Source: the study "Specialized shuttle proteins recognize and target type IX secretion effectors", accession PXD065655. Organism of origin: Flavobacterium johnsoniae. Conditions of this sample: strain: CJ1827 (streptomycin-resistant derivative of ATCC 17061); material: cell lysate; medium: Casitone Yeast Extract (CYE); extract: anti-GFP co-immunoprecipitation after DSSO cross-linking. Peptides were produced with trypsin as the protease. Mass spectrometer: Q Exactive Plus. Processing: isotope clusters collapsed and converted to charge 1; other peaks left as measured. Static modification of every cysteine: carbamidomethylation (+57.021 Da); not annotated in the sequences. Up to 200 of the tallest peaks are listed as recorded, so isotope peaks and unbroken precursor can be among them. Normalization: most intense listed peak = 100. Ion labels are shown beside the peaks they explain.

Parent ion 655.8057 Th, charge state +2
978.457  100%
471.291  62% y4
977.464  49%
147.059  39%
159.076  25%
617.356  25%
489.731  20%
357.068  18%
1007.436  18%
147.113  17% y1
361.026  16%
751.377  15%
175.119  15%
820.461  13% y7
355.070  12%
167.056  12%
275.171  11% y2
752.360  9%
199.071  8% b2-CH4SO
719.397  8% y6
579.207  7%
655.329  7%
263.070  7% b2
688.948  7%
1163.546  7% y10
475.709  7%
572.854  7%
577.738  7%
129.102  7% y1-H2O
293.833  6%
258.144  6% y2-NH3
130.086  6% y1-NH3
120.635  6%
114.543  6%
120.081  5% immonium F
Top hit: M(ox)DNNTTFPVQK
Probability: 99%
Theoretical neutral mass: 1309.5973 Da
Error: -0.3 ppm
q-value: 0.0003
Order not shown by the fragments: T6-F7, P8-V9